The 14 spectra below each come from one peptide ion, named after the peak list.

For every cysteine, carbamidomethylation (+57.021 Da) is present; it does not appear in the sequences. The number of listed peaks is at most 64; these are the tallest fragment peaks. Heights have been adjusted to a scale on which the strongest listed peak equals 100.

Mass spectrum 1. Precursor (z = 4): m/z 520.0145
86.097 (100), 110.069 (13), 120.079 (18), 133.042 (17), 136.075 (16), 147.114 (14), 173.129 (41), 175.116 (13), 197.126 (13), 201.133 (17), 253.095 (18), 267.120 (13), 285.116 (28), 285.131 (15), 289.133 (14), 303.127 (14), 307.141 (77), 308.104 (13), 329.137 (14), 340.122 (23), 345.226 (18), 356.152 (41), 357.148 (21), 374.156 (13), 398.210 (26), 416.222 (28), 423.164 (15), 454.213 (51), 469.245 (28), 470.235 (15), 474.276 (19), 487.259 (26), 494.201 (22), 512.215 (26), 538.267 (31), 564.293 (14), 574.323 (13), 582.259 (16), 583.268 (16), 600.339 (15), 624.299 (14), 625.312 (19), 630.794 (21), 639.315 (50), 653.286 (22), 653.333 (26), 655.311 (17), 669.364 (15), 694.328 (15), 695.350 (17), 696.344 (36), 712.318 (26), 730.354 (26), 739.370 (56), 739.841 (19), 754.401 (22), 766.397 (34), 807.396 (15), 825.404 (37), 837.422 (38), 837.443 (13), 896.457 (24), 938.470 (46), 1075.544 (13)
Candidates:
1. ISNTAISISDHTALAQFCK - secure
Identified fragments:
| m/z | ion |
|---|---|
| 86.097 | immonium L/I |
| 110.069 | immonium H |
| 120.079 | immonium F |
| 133.042 | immonium C(cam) |
| 147.114 | y1 |
| 173.129 | a2 |
| 253.095 | int. DH |
| 289.133 | y2-H2O |
| 307.141 | y2 |
| 398.210 | b4-H2O |
| 416.222 | b4 |
| 454.213 | y3 |
| 469.245 | b5-H2O |
| 487.259 | b5 |
| 538.267 | y9^2+ |
| 582.259 | y4 |
| 600.339 | b6 |
| 630.794 | y11-NH3^2+ |
| 655.311 | y18^3+ |
| 669.364 | b7-H2O |
| 730.354 | y13-H2O^2+ |
| 739.370 | y13^2+ |
| 766.397 | y6 |
| 837.422 | y7 |
| 938.470 | y8 |
| 1075.544 | y9 |

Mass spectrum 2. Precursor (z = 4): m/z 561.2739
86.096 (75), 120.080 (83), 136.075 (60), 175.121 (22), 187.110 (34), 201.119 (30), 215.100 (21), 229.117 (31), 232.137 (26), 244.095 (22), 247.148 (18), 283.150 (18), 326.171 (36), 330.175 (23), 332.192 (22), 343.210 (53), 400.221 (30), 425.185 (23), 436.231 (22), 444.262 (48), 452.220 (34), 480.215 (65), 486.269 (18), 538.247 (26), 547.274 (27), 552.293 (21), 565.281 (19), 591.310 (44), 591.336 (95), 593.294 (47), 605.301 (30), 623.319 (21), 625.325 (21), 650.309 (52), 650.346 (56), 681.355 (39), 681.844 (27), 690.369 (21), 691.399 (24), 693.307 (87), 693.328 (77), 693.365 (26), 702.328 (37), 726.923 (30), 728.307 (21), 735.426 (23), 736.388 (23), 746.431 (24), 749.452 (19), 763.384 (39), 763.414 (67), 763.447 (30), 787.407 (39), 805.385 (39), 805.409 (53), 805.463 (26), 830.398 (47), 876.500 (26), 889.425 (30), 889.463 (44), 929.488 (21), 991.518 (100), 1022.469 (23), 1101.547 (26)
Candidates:
1. IAFPSANEVFYNPVQEFNR - probable
Identified fragments:
| m/z | ion |
|---|---|
| 86.096 | immonium L/I |
| 120.080 | immonium F |
| 136.075 | immonium Y |
| 175.121 | y1 |
| 332.192 | b3 |
| 425.185 | int. FYN |
| 436.231 | y3 |
| 547.274 | y4-H2O |
| 565.281 | y4 |
| 693.328 | y5 |
| 830.398 | b8 |
| 889.463 | y7 |
| 929.488 | b9 |

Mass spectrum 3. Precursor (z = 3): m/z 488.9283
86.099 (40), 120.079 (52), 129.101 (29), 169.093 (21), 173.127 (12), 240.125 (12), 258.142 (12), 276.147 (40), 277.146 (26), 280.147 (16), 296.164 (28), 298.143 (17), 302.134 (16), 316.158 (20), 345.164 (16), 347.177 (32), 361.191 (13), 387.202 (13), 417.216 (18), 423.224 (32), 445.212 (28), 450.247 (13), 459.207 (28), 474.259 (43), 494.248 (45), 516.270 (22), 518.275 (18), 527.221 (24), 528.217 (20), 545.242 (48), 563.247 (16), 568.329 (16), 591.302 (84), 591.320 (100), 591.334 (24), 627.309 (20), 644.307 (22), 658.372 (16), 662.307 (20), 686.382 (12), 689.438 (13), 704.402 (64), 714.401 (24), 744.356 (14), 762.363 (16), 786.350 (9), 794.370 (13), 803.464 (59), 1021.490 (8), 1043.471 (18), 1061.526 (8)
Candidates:
1. EAFQSVVLPAFEK - probable
Identified fragments:
| m/z | ion |
|---|---|
| 86.099 | immonium L/I |
| 120.079 | immonium F |
| 258.142 | y2-H2O |
| 296.164 | y5^2+ |
| 423.224 | y3 |
| 445.212 | int. PAFE |
| 545.242 | b5-H2O |
| 563.247 | b5 |
| 591.320 | y5 |
| 644.307 | b6-H2O |
| 662.307 | b6 |
| 686.382 | y6-H2O |
| 704.402 | y6 |
| 744.356 | b7-NH3 |
| 803.464 | y7 |

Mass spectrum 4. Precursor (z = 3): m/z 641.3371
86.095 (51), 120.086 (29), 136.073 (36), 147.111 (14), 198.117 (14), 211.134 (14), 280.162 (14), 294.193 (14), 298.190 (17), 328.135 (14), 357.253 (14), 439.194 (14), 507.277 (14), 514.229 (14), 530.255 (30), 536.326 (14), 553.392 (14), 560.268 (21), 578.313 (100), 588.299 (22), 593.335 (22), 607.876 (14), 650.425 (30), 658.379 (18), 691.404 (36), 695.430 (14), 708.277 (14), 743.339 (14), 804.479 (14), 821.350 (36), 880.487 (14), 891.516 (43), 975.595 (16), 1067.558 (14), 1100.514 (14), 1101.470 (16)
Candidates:
1. MDEQGFLPISLIAGFQR - probable
Identified fragments:
| m/z | ion |
|---|---|
| 86.095 | immonium L/I |
| 507.277 | y4 |
| 578.313 | y5 |
| 607.876 | y11^2+ |
| 691.404 | y6 |
| 708.277 | b6 |
| 804.479 | y7 |
| 821.350 | b7 |
| 891.516 | y8 |
| 1100.514 | b10-H2O |

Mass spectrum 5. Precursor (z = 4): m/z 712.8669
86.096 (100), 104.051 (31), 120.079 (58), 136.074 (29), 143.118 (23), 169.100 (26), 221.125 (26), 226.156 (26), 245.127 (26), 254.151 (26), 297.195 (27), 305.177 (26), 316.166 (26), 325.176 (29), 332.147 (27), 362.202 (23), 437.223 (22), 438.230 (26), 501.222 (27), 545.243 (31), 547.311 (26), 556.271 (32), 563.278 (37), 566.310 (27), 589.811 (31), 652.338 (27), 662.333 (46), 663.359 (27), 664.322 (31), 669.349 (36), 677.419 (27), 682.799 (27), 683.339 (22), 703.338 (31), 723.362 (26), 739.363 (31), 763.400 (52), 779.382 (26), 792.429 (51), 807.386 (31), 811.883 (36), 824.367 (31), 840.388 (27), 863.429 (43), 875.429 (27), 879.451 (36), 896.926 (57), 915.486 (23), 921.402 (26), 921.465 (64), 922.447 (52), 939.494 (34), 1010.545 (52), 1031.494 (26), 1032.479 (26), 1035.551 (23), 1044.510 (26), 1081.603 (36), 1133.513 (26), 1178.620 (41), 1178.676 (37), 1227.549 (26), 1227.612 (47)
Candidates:
1. IQENALPLMLAEPPQNLIAQSQSGTGK - probable
Identified fragments:
| m/z | ion |
|---|---|
| 86.096 | immonium L/I |
| 104.051 | immonium M |
| 305.177 | y3 |
| 316.166 | int. MLA |
| 362.202 | y4 |
| 556.271 | b5 |
| 652.338 | b6-NH3 |
| 664.322 | y7 |
| 669.349 | b6 |
| 763.400 | y15^2+ |
| 863.429 | y9 |
| 1010.545 | b9 |

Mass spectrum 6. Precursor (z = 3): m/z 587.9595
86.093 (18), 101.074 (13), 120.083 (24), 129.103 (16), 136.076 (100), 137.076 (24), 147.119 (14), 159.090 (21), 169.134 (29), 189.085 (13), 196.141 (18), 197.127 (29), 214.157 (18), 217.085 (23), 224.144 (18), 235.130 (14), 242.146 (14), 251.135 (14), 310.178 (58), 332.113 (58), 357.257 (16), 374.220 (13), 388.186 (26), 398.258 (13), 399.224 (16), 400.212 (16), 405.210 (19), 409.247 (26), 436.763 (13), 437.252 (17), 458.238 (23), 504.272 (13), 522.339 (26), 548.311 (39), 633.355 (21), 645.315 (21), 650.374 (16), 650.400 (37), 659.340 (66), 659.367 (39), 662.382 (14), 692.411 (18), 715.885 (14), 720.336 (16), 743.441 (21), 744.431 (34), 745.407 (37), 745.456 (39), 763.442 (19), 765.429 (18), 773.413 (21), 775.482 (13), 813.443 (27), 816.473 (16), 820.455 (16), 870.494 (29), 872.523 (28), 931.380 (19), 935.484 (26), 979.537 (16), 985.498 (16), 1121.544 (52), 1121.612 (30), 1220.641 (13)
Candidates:
1. QLYAWDDGYQIVYK - probable
Identified fragments:
| m/z | ion |
|---|---|
| 86.093 | immonium L/I |
| 129.103 | y1-H2O |
| 136.076 | immonium Y |
| 159.090 | immonium W |
| 214.157 | a2 |
| 224.144 | b2-H2O |
| 242.146 | b2 |
| 310.178 | y2 |
| 388.186 | b3-NH3 |
| 405.210 | b3 |
| 409.247 | y3 |
| 458.238 | b4-H2O |
| 522.339 | y4 |
| 633.355 | y5-NH3 |
| 645.315 | b5-NH3 |
| 650.400 | y5 |
| 813.443 | y6 |
| 931.380 | b8-H2O |
| 985.498 | y8 |

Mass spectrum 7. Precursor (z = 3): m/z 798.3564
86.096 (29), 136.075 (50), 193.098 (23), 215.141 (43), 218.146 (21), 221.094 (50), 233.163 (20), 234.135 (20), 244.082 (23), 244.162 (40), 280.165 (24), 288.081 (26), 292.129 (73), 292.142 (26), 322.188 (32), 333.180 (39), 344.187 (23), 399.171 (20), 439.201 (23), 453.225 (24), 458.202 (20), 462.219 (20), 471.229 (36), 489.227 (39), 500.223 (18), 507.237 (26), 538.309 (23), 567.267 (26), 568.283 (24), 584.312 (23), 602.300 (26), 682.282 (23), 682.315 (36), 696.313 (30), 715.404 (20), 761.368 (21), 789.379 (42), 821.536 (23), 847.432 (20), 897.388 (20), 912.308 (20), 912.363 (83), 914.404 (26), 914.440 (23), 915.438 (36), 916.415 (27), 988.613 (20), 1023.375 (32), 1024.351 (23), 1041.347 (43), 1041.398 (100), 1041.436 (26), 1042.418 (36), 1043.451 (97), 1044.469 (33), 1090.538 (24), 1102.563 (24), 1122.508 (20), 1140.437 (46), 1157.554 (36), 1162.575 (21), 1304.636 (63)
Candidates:
1. ELYTLLNENYVEDDDNMFR - probable
Identified fragments:
| m/z | ion |
|---|---|
| 86.096 | immonium L/I |
| 136.075 | immonium Y |
| 215.141 | a2 |
| 322.188 | y2 |
| 399.171 | y6^2+ |
| 453.225 | y3 |
| 489.227 | b4-H2O |
| 507.237 | b4 |
| 567.267 | y4 |
| 715.404 | b6-H2O |
| 912.363 | y7 |
| 1023.375 | y8-H2O |
| 1024.351 | y8-NH3 |
| 1041.398 | y8 |
| 1090.538 | b9 |

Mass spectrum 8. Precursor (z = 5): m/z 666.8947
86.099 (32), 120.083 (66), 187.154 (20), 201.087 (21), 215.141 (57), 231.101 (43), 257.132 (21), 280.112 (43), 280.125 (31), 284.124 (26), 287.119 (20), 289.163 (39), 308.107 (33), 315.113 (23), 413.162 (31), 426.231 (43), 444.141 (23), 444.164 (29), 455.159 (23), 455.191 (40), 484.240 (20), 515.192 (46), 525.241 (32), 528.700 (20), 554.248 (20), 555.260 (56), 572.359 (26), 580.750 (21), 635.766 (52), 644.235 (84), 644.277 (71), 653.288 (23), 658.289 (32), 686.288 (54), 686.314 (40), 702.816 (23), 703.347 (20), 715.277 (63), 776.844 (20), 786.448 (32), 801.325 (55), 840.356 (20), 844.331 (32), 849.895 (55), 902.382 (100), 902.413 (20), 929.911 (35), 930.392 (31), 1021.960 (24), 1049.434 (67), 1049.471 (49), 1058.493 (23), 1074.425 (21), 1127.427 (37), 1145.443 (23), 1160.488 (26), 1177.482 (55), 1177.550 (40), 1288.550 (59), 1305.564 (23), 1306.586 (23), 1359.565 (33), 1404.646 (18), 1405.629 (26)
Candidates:
1. LTPGCEAEAETEAICFFVQQFTDMEHNR - secure
Identified fragments:
| m/z | ion |
|---|---|
| 86.099 | immonium L/I |
| 120.083 | immonium F |
| 201.087 | int. EA |
| 215.141 | b2 |
| 280.112 | int. CF-CO |
| 289.163 | y2 |
| 308.107 | int. CF |
| 315.113 | int. PGC |
| 515.192 | int. PGCEA |
| 554.248 | int. CFFV |
| 555.260 | y4 |
| 580.750 | y9-NH3^2+ |
| 644.235 | int. PGCEAE |
| 644.277 | y10-H2O^2+ |
| 653.288 | y10^2+ |
| 658.289 | b6 |
| 686.314 | y5 |
| 702.816 | y11^2+ |
| 801.325 | y6 |
| 840.356 | b8-H2O |
| 849.895 | y13^2+ |
| 902.382 | y7 |
| 929.911 | y14^2+ |
| 1021.960 | y16^2+ |
| 1049.434 | y8 |
| 1160.488 | y9-NH3 |
| 1177.482 | y9 |
| 1288.550 | b12 |
| 1305.564 | y10 |
| 1359.565 | b13 |
| 1404.646 | y11 |

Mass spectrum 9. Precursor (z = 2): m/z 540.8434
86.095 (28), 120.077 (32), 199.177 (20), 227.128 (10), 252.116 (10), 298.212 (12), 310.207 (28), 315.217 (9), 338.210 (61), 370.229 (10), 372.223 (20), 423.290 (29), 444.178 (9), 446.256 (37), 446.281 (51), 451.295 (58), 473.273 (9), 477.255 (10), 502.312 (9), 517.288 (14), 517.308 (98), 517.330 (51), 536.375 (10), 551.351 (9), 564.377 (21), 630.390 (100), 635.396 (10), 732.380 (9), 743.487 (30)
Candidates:
1. (pyro)-QLLLIAGLTR - probable
Identified fragments:
| m/z | ion |
|---|---|
| 86.095 | immonium L/I |
| 298.212 | int. LIA |
| 310.207 | a3 |
| 338.210 | b3 |
| 372.223 | y3-NH3 |
| 451.295 | b4 |
| 517.308 | y5 |
| 564.377 | b5 |
| 630.390 | y6 |
| 743.487 | y7 |

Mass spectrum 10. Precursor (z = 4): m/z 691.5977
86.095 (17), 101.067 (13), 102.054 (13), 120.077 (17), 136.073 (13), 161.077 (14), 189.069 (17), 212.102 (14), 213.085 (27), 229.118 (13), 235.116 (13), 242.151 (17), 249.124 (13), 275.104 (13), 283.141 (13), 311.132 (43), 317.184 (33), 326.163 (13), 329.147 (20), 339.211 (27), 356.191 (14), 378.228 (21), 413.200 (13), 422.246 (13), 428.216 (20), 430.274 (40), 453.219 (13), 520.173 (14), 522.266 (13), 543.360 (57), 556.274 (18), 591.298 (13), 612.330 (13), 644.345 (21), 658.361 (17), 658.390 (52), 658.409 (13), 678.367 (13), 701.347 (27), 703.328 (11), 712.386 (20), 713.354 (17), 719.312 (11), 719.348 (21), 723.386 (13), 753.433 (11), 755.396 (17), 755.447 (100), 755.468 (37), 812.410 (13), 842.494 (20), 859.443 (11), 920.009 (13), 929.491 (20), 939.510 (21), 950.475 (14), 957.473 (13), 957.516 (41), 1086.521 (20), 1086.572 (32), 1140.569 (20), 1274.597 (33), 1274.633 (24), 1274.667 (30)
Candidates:
1. EAQVQYPLQTFAIGMEDSPDLLAAR - probable
Identified fragments:
| m/z | ion |
|---|---|
| 86.095 | immonium L/I |
| 102.054 | a1 |
| 136.073 | immonium Y |
| 189.069 | int. GM |
| 229.118 | int. DL |
| 242.151 | int. LQ |
| 249.124 | int. TF |
| 311.132 | b3-H2O |
| 329.147 | b3 |
| 378.228 | y7^2+ |
| 428.216 | b4 |
| 430.274 | y4 |
| 543.360 | y5 |
| 556.274 | b5 |
| 658.361 | int. PLQTFA |
| 658.390 | y6 |
| 719.348 | b6 |
| 755.447 | y7 |
| 929.491 | b8 |
| 957.516 | y9 |
| 1140.569 | b10-H2O |
| 1274.597 | y12 |

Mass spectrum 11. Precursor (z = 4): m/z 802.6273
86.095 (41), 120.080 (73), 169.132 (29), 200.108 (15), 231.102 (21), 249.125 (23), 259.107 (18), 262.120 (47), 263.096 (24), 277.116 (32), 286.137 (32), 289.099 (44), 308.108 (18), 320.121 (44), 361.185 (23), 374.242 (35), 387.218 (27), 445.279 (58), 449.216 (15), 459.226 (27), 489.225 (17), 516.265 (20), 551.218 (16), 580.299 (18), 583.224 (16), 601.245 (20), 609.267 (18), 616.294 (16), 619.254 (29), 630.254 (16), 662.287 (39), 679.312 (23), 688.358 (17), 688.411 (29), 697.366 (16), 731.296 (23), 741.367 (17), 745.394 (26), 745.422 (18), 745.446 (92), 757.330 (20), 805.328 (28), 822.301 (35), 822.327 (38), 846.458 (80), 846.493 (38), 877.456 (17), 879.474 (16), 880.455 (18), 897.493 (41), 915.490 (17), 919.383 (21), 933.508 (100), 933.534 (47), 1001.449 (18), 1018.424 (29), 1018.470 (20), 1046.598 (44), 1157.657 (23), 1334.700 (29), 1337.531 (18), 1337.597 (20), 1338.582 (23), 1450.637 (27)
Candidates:
1. FNVGEDCPVFDGLFEFCQLSTGGSVAGAVK - secure
Identified fragments:
| m/z | ion |
|---|---|
| 86.095 | immonium L/I |
| 120.080 | immonium F |
| 262.120 | b2 |
| 361.185 | b3 |
| 374.242 | y4 |
| 445.279 | y5 |
| 459.226 | int. PVFD |
| 662.287 | b6 |
| 688.411 | y8 |
| 741.367 | y15^2+ |
| 745.422 | y9 |
| 822.301 | b7 |
| 846.458 | y10 |
| 915.490 | y11-H2O |
| 933.508 | y11 |
| 1018.424 | b9 |
| 1046.598 | y12 |
| 1337.531 | b12 |
| 1450.637 | b13 |

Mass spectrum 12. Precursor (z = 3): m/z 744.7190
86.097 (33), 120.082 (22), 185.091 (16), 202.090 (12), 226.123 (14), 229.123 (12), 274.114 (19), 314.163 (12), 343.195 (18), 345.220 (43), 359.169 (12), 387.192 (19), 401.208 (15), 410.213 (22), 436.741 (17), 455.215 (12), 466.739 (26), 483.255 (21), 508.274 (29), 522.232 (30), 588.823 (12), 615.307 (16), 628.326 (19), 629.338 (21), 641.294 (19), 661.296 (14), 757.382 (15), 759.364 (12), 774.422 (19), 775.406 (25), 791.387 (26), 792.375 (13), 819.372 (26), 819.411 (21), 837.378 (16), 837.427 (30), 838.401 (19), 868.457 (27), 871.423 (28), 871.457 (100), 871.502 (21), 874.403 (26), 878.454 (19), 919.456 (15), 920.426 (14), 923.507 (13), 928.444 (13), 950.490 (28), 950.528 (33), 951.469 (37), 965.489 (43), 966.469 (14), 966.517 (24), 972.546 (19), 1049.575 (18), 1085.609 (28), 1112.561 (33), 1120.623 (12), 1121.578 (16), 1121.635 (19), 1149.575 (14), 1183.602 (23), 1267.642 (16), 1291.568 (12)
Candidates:
1. RYSDLTTLVAFPSSSVYPTK - probable
Identified fragments:
| m/z | ion |
|---|---|
| 86.097 | immonium L/I |
| 120.082 | immonium F |
| 345.220 | y3 |
| 466.739 | b8-H2O^2+ |
| 483.255 | y9^2+ |
| 508.274 | y4 |
| 522.232 | b4 |
| 819.411 | b7-H2O |
| 868.457 | y8 |
| 950.490 | b8 |
| 965.489 | y9 |
| 1049.575 | b9 |
| 1112.561 | y10 |
| 1183.602 | y11 |

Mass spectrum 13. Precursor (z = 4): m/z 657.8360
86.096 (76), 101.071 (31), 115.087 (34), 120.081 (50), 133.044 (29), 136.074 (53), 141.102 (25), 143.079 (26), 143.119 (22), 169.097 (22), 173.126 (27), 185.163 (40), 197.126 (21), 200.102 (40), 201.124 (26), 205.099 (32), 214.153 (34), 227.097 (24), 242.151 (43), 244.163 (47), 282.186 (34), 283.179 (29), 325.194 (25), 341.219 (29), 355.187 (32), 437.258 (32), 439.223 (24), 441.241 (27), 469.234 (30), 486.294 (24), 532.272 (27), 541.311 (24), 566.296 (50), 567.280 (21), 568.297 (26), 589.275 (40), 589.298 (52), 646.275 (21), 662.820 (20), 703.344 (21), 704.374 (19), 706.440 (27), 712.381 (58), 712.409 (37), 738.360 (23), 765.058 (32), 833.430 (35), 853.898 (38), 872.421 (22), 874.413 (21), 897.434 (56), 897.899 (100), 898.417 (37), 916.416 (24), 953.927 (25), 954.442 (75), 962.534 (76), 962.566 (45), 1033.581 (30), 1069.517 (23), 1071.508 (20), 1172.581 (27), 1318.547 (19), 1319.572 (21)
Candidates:
1. SLVQNNCLSRPNIFLCPEIEPK - probable
Identified fragments:
| m/z | ion |
|---|---|
| 86.096 | immonium L/I |
| 101.071 | immonium Q |
| 120.081 | immonium F |
| 133.044 | immonium C(cam) |
| 173.126 | a2 |
| 201.124 | b2 |
| 244.163 | y2 |
| 282.186 | b3-H2O |
| 486.294 | y4 |
| 712.381 | y6 |
| 872.421 | y7 |
| 1172.581 | b10 |

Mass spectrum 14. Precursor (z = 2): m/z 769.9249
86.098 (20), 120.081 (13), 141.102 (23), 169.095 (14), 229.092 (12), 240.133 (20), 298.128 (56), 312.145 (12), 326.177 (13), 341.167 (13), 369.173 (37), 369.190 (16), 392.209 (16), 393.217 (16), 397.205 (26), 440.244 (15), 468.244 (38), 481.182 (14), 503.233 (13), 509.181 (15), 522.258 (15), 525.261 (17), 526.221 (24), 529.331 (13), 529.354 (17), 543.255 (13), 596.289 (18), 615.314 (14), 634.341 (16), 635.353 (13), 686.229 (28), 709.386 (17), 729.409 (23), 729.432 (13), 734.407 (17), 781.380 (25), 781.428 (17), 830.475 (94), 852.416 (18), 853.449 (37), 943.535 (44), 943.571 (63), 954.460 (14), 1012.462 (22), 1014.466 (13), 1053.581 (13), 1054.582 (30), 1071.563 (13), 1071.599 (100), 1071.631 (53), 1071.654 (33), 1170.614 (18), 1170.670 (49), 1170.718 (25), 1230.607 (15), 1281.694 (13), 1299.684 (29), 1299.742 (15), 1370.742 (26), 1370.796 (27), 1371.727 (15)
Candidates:
1. APAEVQITAEQLLR - secure
Identified fragments:
| m/z | ion |
|---|---|
| 86.098 | immonium L/I |
| 141.102 | a2 |
| 169.095 | b2 |
| 240.133 | b3 |
| 369.173 | b4 |
| 397.205 | int. PAEV |
| 468.244 | b5 |
| 529.354 | y4 |
| 709.386 | b7 |
| 729.432 | y6 |
| 734.407 | y13^2+ |
| 830.475 | y7 |
| 943.571 | y8 |
| 1054.582 | y9-NH3 |
| 1071.631 | y9 |
| 1170.670 | y10 |
| 1281.694 | y11-H2O |
| 1299.742 | y11 |
| 1370.742 | y12 |

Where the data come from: Species of origin: Homo sapiens. Proteins were proteolysed with trypsin. Spectra were acquired on TripleTOF 5600.